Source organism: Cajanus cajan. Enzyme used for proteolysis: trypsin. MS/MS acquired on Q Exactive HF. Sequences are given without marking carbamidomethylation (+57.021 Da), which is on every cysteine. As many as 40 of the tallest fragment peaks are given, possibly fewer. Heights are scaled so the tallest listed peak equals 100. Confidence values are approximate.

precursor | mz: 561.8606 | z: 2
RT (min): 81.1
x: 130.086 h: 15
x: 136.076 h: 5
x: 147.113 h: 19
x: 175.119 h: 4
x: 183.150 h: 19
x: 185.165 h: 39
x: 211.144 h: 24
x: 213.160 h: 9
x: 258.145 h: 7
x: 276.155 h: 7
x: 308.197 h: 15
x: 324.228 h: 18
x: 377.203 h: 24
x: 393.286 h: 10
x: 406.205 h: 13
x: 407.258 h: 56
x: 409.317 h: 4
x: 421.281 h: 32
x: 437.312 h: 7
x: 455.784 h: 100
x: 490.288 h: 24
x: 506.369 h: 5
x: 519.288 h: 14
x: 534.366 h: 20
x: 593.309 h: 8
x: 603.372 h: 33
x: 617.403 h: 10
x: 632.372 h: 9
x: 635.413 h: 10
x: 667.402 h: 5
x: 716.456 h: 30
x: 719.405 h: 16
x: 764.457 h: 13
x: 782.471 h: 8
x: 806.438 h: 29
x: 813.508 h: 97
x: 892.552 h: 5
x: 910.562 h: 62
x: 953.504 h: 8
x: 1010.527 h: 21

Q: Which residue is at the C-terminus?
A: Residue: lysine (K).

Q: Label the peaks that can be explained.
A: 147.113 y1; 276.155 y2; 377.203 y3; 490.288 y4; 603.372 y5; 716.456 y6; 813.508 y7; 910.562 y8; 455.784 y8^2; 213.160 b2; 130.086 y1-NH3; 258.145 y2-H2O; 892.552 y8-H2O; 185.165 a2; 183.150 int(PL-CO); 211.144 int(PL); 308.197 int(PPL); 324.228 int(PLI); 421.281 int(PPLI); 437.312 int(PLII); 534.366 int(PPLII); 635.413 int(PPLIIT); 667.402 int(PLIITE)

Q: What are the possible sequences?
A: {"LVPPLIITEK": "99%"}
Likely interfering peptide: LGFSSLLSGSR (2+, m/z 562.31): 175.119 y1; 406.205 y4; 519.288 y5; 632.372 y6; 719.405 y7; 806.438 y8; 953.504 y9; 1010.527 y10